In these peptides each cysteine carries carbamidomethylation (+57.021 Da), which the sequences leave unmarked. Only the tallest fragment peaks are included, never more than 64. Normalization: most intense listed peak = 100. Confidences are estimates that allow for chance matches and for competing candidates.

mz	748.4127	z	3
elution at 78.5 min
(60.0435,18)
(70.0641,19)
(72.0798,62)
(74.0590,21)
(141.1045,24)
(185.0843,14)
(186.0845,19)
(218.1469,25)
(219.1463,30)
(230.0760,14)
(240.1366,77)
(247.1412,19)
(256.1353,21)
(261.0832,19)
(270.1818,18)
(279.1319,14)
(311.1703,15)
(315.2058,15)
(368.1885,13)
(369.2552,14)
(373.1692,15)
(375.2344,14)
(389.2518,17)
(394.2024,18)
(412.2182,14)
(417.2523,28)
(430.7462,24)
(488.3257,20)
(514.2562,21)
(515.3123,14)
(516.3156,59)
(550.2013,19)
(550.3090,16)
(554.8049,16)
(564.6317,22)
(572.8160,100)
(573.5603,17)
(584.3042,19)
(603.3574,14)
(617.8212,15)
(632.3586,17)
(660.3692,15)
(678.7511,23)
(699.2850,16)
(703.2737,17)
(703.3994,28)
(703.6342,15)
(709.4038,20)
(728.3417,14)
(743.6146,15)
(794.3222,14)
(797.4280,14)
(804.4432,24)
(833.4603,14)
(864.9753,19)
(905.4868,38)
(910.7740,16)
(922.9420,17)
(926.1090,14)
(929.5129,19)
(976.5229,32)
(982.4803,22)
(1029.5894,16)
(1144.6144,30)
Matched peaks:
  74.0590 y1^2+
  218.1469 y2
  632.3586 y6
  703.3994 y7
  804.4432 y8
  905.4868 y9
  976.5229 y10
  1144.6144 y12
  572.8160 y12^2+
  247.1412 b2
  516.3156 b5
  929.5129 b10
  219.1463 a2
  270.1818 internal VGL
  311.1703 internal APAA
  373.1692 internal AATE
  70.0641 immonium P
  72.0798 immonium V
Sequence: VFVGLPTTGGVAPAATTAATELAK
Assignment confidence: highly likely
Error: -2.1 ppm
Explained intensity: 40%
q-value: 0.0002
Protein: Phosphate carrier protein (L484_008699, W9R8T3)
Location: 347-370
Precursor neutral mass: 2242.216 Da

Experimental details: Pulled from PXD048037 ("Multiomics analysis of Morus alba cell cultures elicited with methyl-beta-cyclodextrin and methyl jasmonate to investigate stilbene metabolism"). Organism of origin: Morus alba. The sample: material: suspension culture cells; extract: total protein, phenol extraction, tryptic digest; time: 72 h. The peptides come from proteins digested with trypsin. How were the spectra acquired? On 6550 iFunnel Q-TOF LC/MS, using CID.